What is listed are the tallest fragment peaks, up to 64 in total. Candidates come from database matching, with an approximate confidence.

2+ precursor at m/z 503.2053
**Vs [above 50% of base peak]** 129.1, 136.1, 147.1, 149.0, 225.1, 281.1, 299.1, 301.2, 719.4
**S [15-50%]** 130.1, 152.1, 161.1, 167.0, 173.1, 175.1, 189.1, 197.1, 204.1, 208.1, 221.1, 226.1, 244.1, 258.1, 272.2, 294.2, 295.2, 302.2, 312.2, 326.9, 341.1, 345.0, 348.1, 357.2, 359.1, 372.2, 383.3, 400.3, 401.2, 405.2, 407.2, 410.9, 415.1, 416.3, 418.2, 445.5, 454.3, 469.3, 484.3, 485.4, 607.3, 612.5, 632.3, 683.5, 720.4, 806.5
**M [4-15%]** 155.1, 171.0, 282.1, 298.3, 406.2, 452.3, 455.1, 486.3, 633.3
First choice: TSSYS(ph)PQR (good); else TSS(ph)YSPQR (speculative)
PTMs: phosphorylation on S5; Chemical formula: C38H61N12O18P; Calculated monoisotopic mass: 1004.3964 Da; Precursor mass error: -0.4 ppm; Share of listed intensity explained: 26%; Protein's organism: Mus musculus; Residues the ladder does not order: T1-S2, S3-S5, P6-Q7
Peak assignments (top candidate): 175.1: y(1) | 400.3: y(3) | 189.1: b(2) | 469.3: y(4)-H3PO4 | 632.3: y(5)-H3PO4 | 719.4: y(6)-H3PO4 | 806.5: y(7)-H3PO4 | 171.0: b(2)-H2O | 258.1: b(3)-H2O | 161.1: a(2) | 454.3: precursor-H3PO4^2 | 136.1: immonium Y | 401.2: y(3) isotope | 633.3: y(5)-H3PO4 isotope | 720.4: y(6)-H3PO4 isotope

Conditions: This sample is of Mus musculus origin. Run on Orbitrap Fusion Lumos. MS2 resolution: low (0.5 m/z tolerance).